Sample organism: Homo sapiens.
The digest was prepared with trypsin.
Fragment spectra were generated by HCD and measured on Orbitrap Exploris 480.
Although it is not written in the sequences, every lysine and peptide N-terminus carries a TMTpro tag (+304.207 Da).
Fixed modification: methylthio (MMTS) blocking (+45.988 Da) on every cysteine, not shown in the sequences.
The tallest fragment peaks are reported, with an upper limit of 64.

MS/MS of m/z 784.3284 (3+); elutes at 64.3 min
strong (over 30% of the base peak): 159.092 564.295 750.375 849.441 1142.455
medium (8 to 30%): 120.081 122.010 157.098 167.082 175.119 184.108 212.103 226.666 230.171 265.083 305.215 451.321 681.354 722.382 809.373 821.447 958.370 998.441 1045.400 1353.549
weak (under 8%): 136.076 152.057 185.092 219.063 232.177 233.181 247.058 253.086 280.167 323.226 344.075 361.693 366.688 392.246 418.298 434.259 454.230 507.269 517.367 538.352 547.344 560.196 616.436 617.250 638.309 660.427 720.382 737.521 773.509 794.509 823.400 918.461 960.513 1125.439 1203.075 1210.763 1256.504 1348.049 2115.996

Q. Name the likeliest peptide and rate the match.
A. SGDWVCPNPSCGNMNFAR
Certainty: 0.99

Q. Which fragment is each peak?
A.
175.119	y1
507.269	y4
638.309	y5
809.373	y7
958.370	y8
1045.400	y9
1142.455	y10
1256.504	y11
1353.549	y12
392.246	b1
564.295	b3
750.375	b4
849.441	b5
998.441	b6
1125.439	y10-NH3
722.382	a4
821.447	a5
157.098	internal-PS-CO
167.082	internal-PS-H2O
184.108	internal-PN-CO
185.092	internal-PS
212.103	internal-PN
219.063	internal-CP-CO
247.058	internal-CP
120.081	imm(F)
159.092	imm(W)
305.215	intact tag

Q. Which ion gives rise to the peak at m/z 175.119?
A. The ion y1 gives the peak at m/z 175.119; it corresponds to the last residue (R), charge 1+.

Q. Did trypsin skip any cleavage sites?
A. No.

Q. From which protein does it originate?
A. TATA-binding protein-associated factor 2N (TAF15, Q92804), residues 355 to 372.

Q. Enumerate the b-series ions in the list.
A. b1, b3, b4, b5 and b6.